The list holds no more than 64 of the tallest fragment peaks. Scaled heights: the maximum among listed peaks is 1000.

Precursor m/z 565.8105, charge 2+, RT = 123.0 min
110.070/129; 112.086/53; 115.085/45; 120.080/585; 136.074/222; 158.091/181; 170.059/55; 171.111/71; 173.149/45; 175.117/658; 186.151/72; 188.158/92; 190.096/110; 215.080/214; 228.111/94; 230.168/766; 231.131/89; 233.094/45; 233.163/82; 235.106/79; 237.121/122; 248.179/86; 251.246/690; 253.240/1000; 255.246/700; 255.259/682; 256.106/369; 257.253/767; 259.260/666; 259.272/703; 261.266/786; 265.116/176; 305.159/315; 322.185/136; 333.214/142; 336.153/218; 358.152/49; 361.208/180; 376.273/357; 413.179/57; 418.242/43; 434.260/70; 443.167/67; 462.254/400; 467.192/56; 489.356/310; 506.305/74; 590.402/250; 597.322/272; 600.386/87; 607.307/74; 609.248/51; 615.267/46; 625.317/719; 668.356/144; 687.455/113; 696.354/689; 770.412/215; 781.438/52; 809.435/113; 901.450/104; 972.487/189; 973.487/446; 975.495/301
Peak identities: 112.086 (R-17 immonium), 120.080 (F immonium), 136.074 (Y immonium), 158.091 (y1-17), 175.117 (y1), 230.168 (whole tag), 305.159 (y2-17), 322.185 (y2), 333.214 (a1), 336.153 (int. TYA), 361.208 (b1), 418.242 (y3-17), 434.260 (a2), 462.254 (b2), 506.305 (y4), 597.322 (a3), 607.307 (b3-18), 625.317 (b3), 668.356 (a4), 696.354 (b4), 770.412 (y6), 781.438 (a5), 809.435 (b5)
First choice: (tmt)-MTYALFR
Probability: 99%
Not ruled out: none
Mods: a TMT 6/10/11-plex tag on the N-terminus
Elemental formula: C50[13C]4H84N11[15N]O12S
Precursor mass error: -8.2 ppm
Matched intensity: 38%
Cleavages seen: 6 of 6
Neutral mass: 1129.606 Da
Residues the ladder does not order: none

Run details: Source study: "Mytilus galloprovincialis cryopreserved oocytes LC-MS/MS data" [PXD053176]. In terms of species, the sample is from Mytilus galloprovincialis. Protein extraction, acetone precipitation, TCEP reduction, iodoacetamide alkylation, trypsin digestion, TMT10plex labelling, multiplexing and pre-fractionation into 8 fractions; LC-ESI-MS/MS on an LTQ Orbitrap Elite. Experimental condition: material: oocytes; multiplexed conditions: seawater control, DMSO 1.5 M, ethylene glycol 1.5 M, each cryoprotectant with flash freezing or monitored slow freezing; fraction: 7. Peptides were generated by digestion with trypsin. The instrument in this experiment was LTQ Orbitrap Elite.